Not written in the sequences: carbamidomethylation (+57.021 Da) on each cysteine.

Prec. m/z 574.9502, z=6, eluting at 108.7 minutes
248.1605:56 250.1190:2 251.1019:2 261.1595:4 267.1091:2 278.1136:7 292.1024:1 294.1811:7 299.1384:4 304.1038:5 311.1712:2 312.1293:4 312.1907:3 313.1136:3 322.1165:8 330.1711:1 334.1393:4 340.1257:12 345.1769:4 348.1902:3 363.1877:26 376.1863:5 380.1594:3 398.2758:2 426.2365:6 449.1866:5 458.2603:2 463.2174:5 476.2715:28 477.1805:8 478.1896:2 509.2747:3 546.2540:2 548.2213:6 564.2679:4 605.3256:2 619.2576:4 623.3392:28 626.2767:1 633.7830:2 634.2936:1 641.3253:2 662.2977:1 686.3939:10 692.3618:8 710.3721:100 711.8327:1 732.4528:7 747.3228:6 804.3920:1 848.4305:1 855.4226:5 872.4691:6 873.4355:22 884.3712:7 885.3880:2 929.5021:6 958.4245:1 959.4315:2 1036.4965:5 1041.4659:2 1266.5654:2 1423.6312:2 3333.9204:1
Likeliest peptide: unidentified

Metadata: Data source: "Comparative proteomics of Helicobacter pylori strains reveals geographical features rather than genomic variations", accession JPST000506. Sample details: organism: Helicobacter pylori. Protease for the digest: trypsin.